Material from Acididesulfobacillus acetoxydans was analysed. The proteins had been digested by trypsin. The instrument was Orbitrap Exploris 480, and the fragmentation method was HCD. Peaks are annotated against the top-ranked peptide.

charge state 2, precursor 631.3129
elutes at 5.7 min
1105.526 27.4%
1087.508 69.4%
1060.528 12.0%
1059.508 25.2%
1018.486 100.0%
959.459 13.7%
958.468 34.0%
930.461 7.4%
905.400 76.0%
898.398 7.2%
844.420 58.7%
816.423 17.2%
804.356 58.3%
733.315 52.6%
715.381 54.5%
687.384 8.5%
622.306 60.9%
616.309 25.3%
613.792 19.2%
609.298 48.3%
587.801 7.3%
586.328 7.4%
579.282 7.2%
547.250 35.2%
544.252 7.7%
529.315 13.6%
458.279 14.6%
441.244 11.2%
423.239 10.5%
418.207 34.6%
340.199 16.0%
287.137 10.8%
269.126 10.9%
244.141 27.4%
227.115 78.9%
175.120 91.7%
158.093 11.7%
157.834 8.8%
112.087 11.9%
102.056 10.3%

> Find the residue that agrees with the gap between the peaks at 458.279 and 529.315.
gap=71.036; residue=alanine (A); residue mass=71.037

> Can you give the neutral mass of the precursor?
Multiplying (m/z − 1.00728) by 2 gives a neutral mass of 1260.611 Da.

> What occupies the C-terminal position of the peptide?
The residue is arginine (R).

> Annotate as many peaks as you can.
175.12 [y1]; 418.21 [y3]; 547.25 [y4]; 733.32 [y6]; 804.36 [y7]; 905.40 [y8]; 1018.49 [y9]; 587.80 [y10²⁺]; 244.14 [b2]; 458.28 [b4]; 529.32 [b5]; 586.33 [b6]; 715.38 [b7]; 844.42 [b8]; 958.47 [b9]; 1087.51 [b10]; 544.25 [b10²⁺]; 158.09 [y1-NH3]; 287.14 [y2-NH3]; 579.28 [y10-NH3²⁺]; 227.12 [b2-NH3]; 340.20 [b3-NH3]; 441.24 [b4-NH3]; 687.38 [a7]; 816.42 [a8]; 1059.51 [a10]; 622.31 [precursor-H2O²⁺]; 102.06 [imm E]; 112.09 [imm R-NH3]

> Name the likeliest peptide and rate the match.
SRLTAGEENER
Confidence: almost certain
Close rivals: -

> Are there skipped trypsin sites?
Uncut after R2; total 1.

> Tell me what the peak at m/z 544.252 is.
It is b10²⁺ at m/z 544.252: the first 10 residues (SRLTAGEENE), charge 2+.

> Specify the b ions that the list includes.
b2, b4, b5, b6, b7, b8, b9 and b10.